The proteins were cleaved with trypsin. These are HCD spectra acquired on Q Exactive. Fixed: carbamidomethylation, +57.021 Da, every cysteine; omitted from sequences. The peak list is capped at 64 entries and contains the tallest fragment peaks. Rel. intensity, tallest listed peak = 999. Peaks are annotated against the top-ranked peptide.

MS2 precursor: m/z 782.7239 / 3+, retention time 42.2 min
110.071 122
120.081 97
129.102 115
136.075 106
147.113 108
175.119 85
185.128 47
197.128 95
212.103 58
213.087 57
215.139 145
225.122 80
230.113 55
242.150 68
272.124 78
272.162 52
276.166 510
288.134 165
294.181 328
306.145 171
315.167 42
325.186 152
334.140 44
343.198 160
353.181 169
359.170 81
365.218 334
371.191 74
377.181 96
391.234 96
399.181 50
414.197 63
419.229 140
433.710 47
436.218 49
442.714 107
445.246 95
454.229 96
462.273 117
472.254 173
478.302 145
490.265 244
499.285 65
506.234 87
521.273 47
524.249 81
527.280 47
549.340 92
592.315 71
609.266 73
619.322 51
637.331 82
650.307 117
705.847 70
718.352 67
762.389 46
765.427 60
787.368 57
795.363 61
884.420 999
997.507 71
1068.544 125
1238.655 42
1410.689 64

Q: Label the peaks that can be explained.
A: 110.071 = imm. H; 136.075 = imm. Y; 175.119 = y1; 185.128 = int IA; 212.103 = int QT-H2O; 215.139 = a2; 225.122 = b2-H2O; 230.113 = int QT; 242.150 = int LQ; 276.166 = y2; 343.198 = a3; 353.181 = b3-H2O; 371.191 = b3; 433.710 = y8-H2O++; 442.714 = y8++; 454.229 = b4-H2O; 609.266 = int PHGTTD; 650.307 = y6; 705.847 = y14++; 762.389 = y15++; 787.368 = y7; 884.420 = y8; 997.507 = y9; 1068.544 = y10; 1238.655 = y12; 1410.689 = y14

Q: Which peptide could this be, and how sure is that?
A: ELQTSTYLGN[Deamidated]GIAIPHGTTDTR
Conf.: fairly high

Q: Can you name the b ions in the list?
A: b3.

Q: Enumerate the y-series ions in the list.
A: y1, y2, y6, y7, y8, y9, y10, y12, y14 and y15.

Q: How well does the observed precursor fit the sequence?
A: We calculate m/z 782.7239, so the error is 0.0 ppm.